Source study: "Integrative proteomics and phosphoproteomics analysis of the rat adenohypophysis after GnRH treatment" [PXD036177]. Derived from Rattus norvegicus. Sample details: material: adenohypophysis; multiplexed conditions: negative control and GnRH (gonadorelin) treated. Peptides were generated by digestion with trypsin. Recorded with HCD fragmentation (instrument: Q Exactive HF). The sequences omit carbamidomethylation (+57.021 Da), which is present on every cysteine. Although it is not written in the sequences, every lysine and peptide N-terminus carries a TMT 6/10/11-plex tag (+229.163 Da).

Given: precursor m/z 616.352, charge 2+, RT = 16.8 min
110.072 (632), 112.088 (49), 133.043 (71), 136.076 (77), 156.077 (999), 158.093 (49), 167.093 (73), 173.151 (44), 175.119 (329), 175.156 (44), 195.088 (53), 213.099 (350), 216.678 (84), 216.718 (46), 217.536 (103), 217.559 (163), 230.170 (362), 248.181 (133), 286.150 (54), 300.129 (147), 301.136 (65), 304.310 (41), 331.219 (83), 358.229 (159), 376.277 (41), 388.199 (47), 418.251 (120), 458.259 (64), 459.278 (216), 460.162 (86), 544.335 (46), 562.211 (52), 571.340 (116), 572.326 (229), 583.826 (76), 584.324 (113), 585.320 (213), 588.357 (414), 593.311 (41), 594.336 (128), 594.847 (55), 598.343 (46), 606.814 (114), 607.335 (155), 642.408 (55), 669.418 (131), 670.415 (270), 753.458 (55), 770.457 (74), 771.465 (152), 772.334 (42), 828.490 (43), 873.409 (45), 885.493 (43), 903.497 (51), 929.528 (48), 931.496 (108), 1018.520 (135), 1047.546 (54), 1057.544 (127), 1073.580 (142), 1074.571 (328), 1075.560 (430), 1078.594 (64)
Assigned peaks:
230.170 → intact tag
175.119 → y1
670.415 → b5
607.335 → p-18^2+
771.465 → b6
571.340 → b4
458.259 → b3
753.458 → b6-18
286.150 → y2-17
158.093 → y1-17
112.088 → immonium R-17
929.528 → b8
828.490 → b7
Peptide candidates:
#1 GGNLVTGTQR - 90%
Theoretical neutral mass: 1230.6883 Da
Share of listed intensity explained: 19%
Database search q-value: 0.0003
From protein: KH and NYN domain containing (Khnyn, A0ABK0LZS8)
Taxon: Rattus norvegicus
Residues whose order the peaks leave open: G1-N3